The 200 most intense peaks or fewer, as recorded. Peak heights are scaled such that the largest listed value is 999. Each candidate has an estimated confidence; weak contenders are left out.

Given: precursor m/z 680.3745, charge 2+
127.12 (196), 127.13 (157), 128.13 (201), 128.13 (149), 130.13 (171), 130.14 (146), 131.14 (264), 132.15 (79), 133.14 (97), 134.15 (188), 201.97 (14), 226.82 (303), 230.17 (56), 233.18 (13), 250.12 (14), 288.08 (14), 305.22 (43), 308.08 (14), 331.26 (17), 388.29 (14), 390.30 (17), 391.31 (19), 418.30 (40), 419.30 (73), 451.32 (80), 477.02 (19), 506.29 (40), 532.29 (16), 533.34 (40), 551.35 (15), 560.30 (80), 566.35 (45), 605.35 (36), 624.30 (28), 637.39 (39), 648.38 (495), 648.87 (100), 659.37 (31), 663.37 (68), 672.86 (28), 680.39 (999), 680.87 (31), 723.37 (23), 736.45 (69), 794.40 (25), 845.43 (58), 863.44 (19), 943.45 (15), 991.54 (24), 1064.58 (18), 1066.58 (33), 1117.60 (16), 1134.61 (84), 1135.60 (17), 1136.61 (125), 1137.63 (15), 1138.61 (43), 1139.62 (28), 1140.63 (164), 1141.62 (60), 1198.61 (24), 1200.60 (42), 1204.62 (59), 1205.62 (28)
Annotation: y1 (451.32) | y2 (566.35) | y3 (637.39) | y4 (736.45) | b3 (624.30) | b4 (723.37) | b5 (794.40) | b3-64 (560.30) | b4-64 (659.37) | b6-64 (845.43) | precursor-64(2+) (648.38) | cleaved tag (305.22) | tag reporter (127.12) | tag reporter (127.13) | tag reporter (128.13) | tag reporter (128.13) | tag reporter (130.13) | tag reporter (130.14) | tag reporter (131.14) | tag reporter (132.15) | tag reporter (133.14) | tag reporter (134.15) | precursor-64(2+)+i (648.87)
Match: (+304.21)-GM(+15.99)DVADK(+304.21) (prob. 90%)
Chemical formula: C45[13C]14H100N10[15N]4O19S; Theoretical neutral mass: 1358.7361 Da; Bonds covered: 4 of 6; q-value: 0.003; Residues the ladder does not order: G1-D3

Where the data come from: The proteins underwent trypsin digestion. The instrument was Orbitrap Fusion Lumos.